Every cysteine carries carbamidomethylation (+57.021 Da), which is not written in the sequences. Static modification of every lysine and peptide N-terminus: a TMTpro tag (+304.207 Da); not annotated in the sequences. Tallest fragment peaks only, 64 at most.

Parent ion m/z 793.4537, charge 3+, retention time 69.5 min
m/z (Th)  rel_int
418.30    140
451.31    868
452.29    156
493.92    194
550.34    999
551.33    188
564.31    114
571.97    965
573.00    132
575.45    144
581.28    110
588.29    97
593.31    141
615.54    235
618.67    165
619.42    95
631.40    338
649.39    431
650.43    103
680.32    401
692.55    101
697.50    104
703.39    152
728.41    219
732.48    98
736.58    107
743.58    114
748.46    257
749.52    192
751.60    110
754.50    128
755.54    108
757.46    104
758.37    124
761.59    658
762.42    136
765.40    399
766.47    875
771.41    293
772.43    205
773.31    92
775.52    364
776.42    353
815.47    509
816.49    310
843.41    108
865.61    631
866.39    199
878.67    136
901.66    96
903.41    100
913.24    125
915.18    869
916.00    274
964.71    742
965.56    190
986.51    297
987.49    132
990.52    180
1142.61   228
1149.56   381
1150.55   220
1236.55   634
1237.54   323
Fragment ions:
mz,ion
451.31,y1 +K
550.34,y2 +V
649.39,y3 +V
748.46,y4 +V
1142.61,y8
571.97,y8²⁺
615.54,y9²⁺ +S
418.30,b1 +L
986.51,b7
1149.56,b8 +Y
575.45,b8²⁺
1236.55,b9 +S
751.60,b12²⁺ +PPA
865.61,b14²⁺ +EV
915.18,b15²⁺ +V
964.71,b16²⁺ +V
631.40,y3-H2O
452.29,y1 isotope
551.33,y2 isotope
650.43,y3 isotope
987.49,b7 isotope
1150.55,b8 isotope
1237.54,b9 isotope
Likeliest peptide: LEEGGPVYSPPAEVVVK (99%)
Modified residues: only the fixed ones; Elemental formula: C97[13C]14H178N20[15N]4O32; Calculated monoisotopic mass: 2377.3390 Da; Error: +0.1 ppm; Share of listed intensity explained: 52%; Bonds covered: 9 of 16; Taxon: Homo sapiens; Neutral mass: 2377.339 Da; Order not shown by the fragments: E2-V7, P10-A12

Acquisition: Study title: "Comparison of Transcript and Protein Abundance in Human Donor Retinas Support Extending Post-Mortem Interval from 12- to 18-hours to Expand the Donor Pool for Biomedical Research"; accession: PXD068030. Source organism: Homo sapiens. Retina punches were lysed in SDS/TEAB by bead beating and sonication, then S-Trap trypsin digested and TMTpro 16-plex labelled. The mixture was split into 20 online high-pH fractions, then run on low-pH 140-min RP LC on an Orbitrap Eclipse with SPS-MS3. The peptides come from proteins digested with trypsin. Instrument and fragmentation method: Orbitrap Eclipse, CID. Fragment tolerance: 0.5 m/z.